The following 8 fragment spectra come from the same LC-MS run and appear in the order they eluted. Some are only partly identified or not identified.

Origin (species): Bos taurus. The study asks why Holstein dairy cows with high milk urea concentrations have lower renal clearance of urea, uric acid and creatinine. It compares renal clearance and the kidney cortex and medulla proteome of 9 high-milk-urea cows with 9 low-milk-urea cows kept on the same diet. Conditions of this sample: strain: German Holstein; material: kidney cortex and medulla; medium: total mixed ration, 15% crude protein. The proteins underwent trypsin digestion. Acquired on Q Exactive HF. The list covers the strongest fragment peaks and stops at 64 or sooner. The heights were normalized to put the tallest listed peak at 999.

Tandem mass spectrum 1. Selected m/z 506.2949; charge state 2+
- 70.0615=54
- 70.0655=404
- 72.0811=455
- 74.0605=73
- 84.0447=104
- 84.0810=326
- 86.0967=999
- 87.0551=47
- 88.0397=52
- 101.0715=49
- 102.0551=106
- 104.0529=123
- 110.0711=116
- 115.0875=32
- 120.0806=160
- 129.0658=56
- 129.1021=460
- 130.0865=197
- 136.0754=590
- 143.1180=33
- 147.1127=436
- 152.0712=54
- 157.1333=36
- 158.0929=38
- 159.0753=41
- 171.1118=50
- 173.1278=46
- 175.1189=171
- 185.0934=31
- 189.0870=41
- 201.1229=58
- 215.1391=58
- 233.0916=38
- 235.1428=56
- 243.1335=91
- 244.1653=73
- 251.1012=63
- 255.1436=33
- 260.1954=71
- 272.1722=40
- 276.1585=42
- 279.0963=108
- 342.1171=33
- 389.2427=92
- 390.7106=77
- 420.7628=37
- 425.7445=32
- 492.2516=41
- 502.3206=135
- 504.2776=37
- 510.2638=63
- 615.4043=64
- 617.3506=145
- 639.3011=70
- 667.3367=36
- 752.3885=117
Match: AVPQNLELK, probability 98%
Mass error: -0.8 ppm; Share of listed intensity explained: 60%; Cleavages seen: 4 of 8; Species: Bos taurus; Order taken from the database: A1-V2, P3-N5, L6-E7
Peak labels: 147.1127 = y1; 260.1954 = y2; 502.3206 = y4; 171.1118 = b2; 510.2638 = b5; 752.3885 = b7; 129.1021 = y1-H2O; 130.0865 = y1-NH3; 492.2516 = b5-H2O; 143.1180 = a2; 215.1391 = int LE-CO; 243.1335 = int LE; 70.0655 = P immonium; 72.0811 = V immonium; 84.0447 = E-H2O immonium; 84.0810 = K-NH3 immonium; 86.0967 = L/I immonium; 87.0551 = N immonium; 101.0715 = Q immonium; 102.0551 = E immonium

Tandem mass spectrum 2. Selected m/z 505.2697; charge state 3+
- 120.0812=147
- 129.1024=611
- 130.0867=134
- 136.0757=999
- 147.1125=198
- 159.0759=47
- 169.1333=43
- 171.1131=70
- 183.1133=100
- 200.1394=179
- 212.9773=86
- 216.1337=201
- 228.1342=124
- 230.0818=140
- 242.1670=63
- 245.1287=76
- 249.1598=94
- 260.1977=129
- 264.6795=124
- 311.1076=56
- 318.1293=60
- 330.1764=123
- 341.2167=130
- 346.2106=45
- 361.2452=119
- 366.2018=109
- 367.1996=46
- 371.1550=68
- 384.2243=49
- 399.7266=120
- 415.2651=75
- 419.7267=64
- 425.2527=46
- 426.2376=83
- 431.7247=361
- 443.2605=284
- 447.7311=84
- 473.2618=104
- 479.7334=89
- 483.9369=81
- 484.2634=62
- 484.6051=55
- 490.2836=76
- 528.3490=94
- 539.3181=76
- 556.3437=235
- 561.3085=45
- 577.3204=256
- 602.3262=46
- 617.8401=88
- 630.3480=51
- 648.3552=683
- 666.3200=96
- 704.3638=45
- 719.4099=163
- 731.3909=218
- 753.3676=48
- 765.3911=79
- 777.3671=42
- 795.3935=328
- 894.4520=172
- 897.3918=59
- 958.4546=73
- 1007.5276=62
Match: SKNILYM[+15.9949]ASETIK, probability 99%
Mass error: +1.0 ppm; Share of listed intensity explained: 72%; Cleavages seen: 11 of 12; Order taken from the database: S1-K2
Peak labels: 147.1125 = y1; 260.1977 = y2; 361.2452 = y3; 490.2836 = y4; 577.3204 = y5; 648.3552 = y6; 795.3935 = y7; 958.4546 = y8; 479.7334 = y8 2+; 216.1337 = b2; 330.1764 = b3; 443.2605 = b4; 556.3437 = b5; 719.4099 = b6; 129.1024 = y1-H2O; 130.0867 = y1-NH3; 473.2618 = y4-NH3; 630.3480 = y6-H2O; 731.3909 = y7-CH4SO; 894.4520 = y8-CH4SO; 447.7311 = y8-CH4SO 2+; 425.2527 = b4-H2O; 426.2376 = b4-NH3; 539.3181 = b5-NH3; 415.2651 = a4; 528.3490 = a5; 483.9369 = prec-CH4SO 3+; 159.0759 = int AS; 200.1394 = int NI-CO; 228.1342 = int NI; 311.1076 = int YM[+15.9949]; 318.1293 = int SET; 341.2167 = int NIL; 136.0757 = Y immonium

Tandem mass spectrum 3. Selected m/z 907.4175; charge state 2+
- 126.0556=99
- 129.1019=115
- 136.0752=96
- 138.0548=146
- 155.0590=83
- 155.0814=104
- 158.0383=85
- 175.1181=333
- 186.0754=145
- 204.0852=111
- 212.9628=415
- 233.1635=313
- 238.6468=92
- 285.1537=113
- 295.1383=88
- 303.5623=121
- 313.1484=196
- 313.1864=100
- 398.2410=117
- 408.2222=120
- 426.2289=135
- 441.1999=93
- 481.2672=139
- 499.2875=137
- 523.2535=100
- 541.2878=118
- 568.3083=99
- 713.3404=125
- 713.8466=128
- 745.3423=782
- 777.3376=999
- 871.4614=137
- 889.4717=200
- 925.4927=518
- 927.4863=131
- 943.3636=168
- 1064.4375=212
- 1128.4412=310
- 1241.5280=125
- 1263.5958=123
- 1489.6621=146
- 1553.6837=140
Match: FIPGSALNAMVEM[+15.9949]M[+15.9949]DR, probability 35%; or FIPGSALNAM[+15.9949]VEM[+15.9949]MDR, probability 30%; or FIPGSALNAM[+15.9949]VEMM[+15.9949]DR, probability 20%
These differ only in where the modification sits.
Species: Bos taurus
Peak labels under the best match: 175.1181 = y1; 943.3636 = y7; 1128.4412 = y9; 1241.5280 = y10; 777.3376 = y14 2+; 871.4614 = b9; 1064.4375 = y9-CH4SO; 1489.6621 = y14-CH4SO; 745.3423 = y14-CH4SO 2+; 233.1635 = a2; 313.1484 = int PGSA

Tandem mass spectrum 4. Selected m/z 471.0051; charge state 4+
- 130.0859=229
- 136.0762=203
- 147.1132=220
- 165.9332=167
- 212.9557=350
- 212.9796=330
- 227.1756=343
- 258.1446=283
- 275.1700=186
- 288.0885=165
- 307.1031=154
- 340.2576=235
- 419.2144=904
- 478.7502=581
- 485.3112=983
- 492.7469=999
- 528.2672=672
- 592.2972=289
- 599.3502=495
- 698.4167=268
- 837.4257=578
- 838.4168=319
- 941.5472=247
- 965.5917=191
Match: KGQHLSDAFAQVNPLQK, probability 99%
Mass error: +0.5 ppm; Share of listed intensity explained: 65%; Cleavages seen: 8 of 16; Species: Bos taurus; Order taken from the database: K1-A8, P14-L15
Peak labels: 147.1132 = y1; 275.1700 = y2; 485.3112 = y4; 599.3502 = y5; 698.4167 = y6; 837.4257 = b8; 419.2144 = b8 2+; 492.7469 = b9 2+; 528.2672 = b10 2+; 592.2972 = b11 2+; 130.0859 = y1-NH3; 258.1446 = y2-NH3

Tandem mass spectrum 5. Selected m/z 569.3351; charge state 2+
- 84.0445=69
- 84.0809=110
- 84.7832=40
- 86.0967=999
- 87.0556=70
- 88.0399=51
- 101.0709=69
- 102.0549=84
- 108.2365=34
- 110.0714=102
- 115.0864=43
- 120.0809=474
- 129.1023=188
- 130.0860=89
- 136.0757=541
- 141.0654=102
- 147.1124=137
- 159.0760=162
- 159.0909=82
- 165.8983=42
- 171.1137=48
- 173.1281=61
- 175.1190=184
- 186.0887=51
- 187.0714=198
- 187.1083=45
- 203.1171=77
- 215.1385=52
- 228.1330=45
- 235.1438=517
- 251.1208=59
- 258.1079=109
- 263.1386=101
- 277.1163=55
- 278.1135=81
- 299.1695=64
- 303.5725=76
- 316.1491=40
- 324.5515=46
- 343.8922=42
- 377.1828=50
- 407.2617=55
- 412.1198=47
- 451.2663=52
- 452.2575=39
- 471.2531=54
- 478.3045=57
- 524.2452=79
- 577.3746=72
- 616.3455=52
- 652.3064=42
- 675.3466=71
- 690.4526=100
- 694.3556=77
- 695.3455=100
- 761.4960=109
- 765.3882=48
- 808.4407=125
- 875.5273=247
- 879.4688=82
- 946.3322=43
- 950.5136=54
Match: VYNALVAFIK, probability 99%
Mass error: -3.3 ppm; Share of listed intensity explained: 59%; Cleavages seen: 7 of 9; Order taken from the database: V1-Y2, F8-I9
Peak labels: 147.1124 = y1; 407.2617 = y3; 478.3045 = y4; 577.3746 = y5; 690.4526 = y6; 761.4960 = y7; 875.5273 = y8; 263.1386 = b2; 377.1828 = b3; 129.1023 = y1-H2O; 130.0860 = y1-NH3; 235.1438 = a2; 171.1137 = int VA; 186.0887 = int NA; 278.1135 = int YN; 299.1695 = int NAL; 84.0809 = K-NH3 immonium; 86.0967 = L/I immonium; 87.0556 = N immonium; 120.0809 = F immonium; 136.0757 = Y immonium

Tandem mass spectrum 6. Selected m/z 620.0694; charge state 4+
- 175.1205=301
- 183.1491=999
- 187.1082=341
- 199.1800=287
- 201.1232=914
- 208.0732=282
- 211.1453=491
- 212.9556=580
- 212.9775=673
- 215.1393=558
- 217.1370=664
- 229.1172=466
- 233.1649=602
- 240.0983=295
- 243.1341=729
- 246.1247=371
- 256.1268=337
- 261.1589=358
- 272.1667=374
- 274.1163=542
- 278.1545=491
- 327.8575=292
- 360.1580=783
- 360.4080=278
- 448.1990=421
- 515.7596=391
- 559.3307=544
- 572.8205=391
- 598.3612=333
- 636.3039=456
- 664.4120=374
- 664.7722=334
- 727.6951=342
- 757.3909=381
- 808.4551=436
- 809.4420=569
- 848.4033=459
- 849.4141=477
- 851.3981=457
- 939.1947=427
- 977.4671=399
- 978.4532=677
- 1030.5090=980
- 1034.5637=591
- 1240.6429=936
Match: MLDLYSQISSVPIGYNHPALMK, probability 90%
Mass error: -0.4 ppm; Share of listed intensity explained: 27%; Cleavages seen: 8 of 21; Species: Bos taurus; Order taken from the database: M1-D3, L4-Y5, S6-Q7, S9-V11, P12-I13, G14-H17, P18-L20, M21-K22
Peak labels: 278.1545 = y2; 559.3307 = y5; 1030.5090 = y9; 515.7596 = y9 2+; 1240.6429 = y11; 757.3909 = y14 2+; 360.1580 = b3; 636.3039 = b5; 851.3981 = b7; 217.1370 = a2

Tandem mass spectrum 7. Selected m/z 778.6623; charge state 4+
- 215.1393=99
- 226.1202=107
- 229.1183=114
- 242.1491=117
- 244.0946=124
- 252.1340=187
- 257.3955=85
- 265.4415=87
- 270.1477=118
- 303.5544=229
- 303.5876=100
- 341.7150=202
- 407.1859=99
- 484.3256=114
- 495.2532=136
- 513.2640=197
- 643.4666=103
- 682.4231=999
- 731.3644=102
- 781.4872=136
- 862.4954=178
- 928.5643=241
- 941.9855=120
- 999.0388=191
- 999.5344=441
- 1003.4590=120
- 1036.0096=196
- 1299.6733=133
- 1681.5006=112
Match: TPAGSVPGTSFLGSEPIRDNSLFVPTPVLR, probability 90%
Mass error: -6.4 ppm; Share of listed intensity explained: 69%; Cleavages seen: 9 of 29; Species: Bos taurus; Order taken from the database: T1-A3, G4-V6, P7-L12, G13-E15, P16-S21, P25-T26, P27-R30
Peak labels: 484.3256 = y4; 682.4231 = y6; 341.7150 = y6 2+; 781.4872 = y7; 928.5643 = y8; 862.4954 = y15 2+; 999.0388 = y18 2+; 270.1477 = b3; 513.2640 = b6; 1036.0096 = b21 2+; 252.1340 = b3-H2O; 495.2532 = b6-H2O; 242.1491 = a3; 226.1202 = int PAG; 999.5344 = y18 2+ M+1

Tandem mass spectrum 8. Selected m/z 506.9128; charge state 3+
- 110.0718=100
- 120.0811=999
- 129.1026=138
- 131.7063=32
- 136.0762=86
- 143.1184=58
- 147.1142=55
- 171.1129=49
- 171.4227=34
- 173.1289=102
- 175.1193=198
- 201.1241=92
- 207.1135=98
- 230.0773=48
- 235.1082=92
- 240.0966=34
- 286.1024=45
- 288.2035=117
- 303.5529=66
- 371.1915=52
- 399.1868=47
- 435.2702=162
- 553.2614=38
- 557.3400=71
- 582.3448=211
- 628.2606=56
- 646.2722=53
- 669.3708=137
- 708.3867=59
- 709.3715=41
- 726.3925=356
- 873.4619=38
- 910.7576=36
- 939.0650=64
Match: ESSLNDFGSFFLR, probability 99%
Mass error: +1.0 ppm; Share of listed intensity explained: 76%; Cleavages seen: 7 of 12; Species: Bos taurus; Order taken from the database: E1-D6
Peak labels: 175.1193 = y1; 288.2035 = y2; 435.2702 = y3; 582.3448 = y4; 669.3708 = y5; 726.3925 = y6; 873.4619 = y7; 646.2722 = b6; 708.3867 = y6-H2O; 709.3715 = y6-NH3; 286.1024 = b3-H2O; 399.1868 = b4-H2O; 628.2606 = b6-H2O; 173.1289 = int SL-CO; 201.1241 = int SL; 207.1135 = int SF-CO; 230.0773 = int ND; 235.1082 = int SF; 120.0811 = F immonium